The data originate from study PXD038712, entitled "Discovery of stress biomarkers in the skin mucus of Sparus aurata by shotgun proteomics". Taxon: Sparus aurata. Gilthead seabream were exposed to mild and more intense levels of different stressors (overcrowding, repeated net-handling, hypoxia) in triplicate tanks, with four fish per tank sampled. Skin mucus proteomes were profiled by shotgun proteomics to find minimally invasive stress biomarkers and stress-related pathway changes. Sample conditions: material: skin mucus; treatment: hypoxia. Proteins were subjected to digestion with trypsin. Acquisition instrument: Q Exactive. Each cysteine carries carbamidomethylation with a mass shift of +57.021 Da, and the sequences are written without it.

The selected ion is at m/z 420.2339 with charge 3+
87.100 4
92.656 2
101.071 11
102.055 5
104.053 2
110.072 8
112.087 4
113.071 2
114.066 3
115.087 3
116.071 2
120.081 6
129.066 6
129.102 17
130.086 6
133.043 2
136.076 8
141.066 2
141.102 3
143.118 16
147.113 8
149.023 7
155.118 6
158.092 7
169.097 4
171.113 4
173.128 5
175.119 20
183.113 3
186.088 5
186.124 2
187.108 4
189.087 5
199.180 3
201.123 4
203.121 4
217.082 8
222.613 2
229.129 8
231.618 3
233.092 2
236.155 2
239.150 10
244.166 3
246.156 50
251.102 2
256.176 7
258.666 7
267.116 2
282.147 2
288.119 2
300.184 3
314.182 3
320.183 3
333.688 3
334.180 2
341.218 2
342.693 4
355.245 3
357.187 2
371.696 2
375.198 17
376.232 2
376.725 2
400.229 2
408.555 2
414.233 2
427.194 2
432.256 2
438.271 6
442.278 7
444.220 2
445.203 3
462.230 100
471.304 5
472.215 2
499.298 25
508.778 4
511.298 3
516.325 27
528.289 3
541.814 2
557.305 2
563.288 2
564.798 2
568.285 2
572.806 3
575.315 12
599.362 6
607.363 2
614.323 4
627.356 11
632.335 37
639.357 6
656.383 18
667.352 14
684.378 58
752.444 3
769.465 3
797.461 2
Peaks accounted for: 175.119 y(1) +R, 246.156 y(2) +A, 375.198 y(3) +E, 462.230 y(4) +S, 231.618 y(4)^2, 575.315 y(5) +L, 632.335 y(6) +G, 256.176 b(2) +VR, 355.245 b(3) +V, 442.278 b(4) +S, 499.298 b(5) +G, 627.356 b(6) +Q, 314.182 b(6)^2, 684.378 b(7) +G, 342.693 b(7)^2, 797.461 b(8) +L, 158.092 y(1)-NH3, 229.129 y(2)-NH3, 357.187 y(3)-H2O, 444.220 y(4)-H2O, 445.203 y(4)-NH3, 222.613 y(4)-H2O^2, 557.305 y(5)-H2O, 614.323 y(6)-H2O, 371.696 y(7)-H2O^2, 239.150 b(2)-NH3, 120.081 b(2)-NH3^2, 667.352 b(7)-NH3, 333.688 b(7)-H2O^2, 334.180 b(7)-NH3^2, 471.304 a(5), 599.362 a(6), 656.383 a(7), 769.465 a(8), 414.233 parent-H2O^3, 143.118 int(GL-CO), 169.097 int(VS-H2O), 171.113 int(GL), 173.128 int(LS-CO), 183.113 int(LS-H2O), 186.088 int(GQ), 187.108 int(VS), 189.087 int(SE-CO), 201.123 int(LS), 217.082 int(SE), 288.119 int(SEA), 400.229 int(RVSG), 101.071 imm. Q, 102.055 imm. E, 112.087 imm. R-NH3
Best match: VRVSGQGLSEAR
P(correct): 99%
Also possible: none
Modifications: none
Monoisotopic mass: 1257.6789 Da
Matched intensity: 73%
Backbone bonds with an ion: 10 of 11
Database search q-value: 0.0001
Protein match: Filamin A (flna, A0A671TIY6)
Residues: 1970-1981